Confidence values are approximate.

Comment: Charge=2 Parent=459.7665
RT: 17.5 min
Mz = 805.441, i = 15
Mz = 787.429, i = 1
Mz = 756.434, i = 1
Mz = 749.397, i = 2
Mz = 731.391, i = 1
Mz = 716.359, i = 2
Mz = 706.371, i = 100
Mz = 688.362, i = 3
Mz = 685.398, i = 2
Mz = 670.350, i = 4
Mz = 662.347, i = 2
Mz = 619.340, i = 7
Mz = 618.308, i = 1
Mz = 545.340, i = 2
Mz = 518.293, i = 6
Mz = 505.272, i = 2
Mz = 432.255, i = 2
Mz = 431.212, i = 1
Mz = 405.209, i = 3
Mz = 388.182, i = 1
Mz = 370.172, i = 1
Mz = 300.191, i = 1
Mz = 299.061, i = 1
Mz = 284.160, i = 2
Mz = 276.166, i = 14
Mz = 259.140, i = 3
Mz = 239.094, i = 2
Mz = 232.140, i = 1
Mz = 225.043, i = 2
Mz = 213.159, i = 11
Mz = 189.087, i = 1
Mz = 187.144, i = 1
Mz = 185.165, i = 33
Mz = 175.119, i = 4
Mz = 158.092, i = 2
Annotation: 175.12 [y1+], 276.17 [y2+], 405.21 [y3+], 518.29 [y4+], 619.34 [y5+], 706.37 [y6+], 805.44 [y7+], 213.16 [b2+], 300.19 [b3+], 158.09 [y1-NH3+], 259.14 [y2-NH3+], 388.18 [y3-NH3+], 688.36 [y6-H2O+], 787.43 [y7-H2O+], 185.17 [a2+], 189.09 [internal ST], 431.21 [internal STIE]
Candidate sequences:
1. IVSTIETR (0.99)
Modifications: none | Chemical formula: C39H71N11O14 | Share of listed intensity explained: 86% | Bond coverage: 7 of 7 | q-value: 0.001 | Protein: 14-3-3 protein (SS50377_13840, V6LZI4) | Taxon: Spironucleus salmonicida

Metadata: The sample was sourced from Spironucleus salmonicida. The sample: extract: native anti-HA co-immunoprecipitation eluate. Digest: trypsin. The experiment used Orbitrap Fusion Lumos as its mass spectrometer.